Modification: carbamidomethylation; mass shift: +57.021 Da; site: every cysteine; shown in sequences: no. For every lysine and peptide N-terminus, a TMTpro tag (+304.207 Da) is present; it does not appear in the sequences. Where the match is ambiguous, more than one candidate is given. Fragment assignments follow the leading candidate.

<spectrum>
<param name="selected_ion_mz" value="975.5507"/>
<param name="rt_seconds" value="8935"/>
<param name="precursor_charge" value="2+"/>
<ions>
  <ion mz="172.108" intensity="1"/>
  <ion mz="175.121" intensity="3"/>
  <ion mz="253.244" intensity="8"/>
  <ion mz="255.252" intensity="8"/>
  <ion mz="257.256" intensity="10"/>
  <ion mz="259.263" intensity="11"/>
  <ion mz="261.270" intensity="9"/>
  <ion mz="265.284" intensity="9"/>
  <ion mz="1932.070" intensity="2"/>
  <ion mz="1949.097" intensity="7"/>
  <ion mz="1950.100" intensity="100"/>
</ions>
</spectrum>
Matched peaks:
175.121	y(1) +R
1950.100	prec
Ranking:
- VQLSSPGQLFTALER | 60%
Observed mass: 1949.087 Da

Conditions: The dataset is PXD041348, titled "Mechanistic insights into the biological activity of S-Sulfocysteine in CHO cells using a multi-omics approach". Sample species: Cricetulus griseus. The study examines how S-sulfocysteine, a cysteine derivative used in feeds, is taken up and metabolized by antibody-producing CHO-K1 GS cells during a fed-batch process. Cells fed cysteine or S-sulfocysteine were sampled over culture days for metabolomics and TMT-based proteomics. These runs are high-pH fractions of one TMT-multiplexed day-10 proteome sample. Conditions of this sample: run type: fraction series; strain: CHO-K1 GS; material: cells; extract: tryptic peptides, high pH reversed-phase fraction; fraction: fraction 4. Protease: trypsin. Recorded on timsTOF Pro.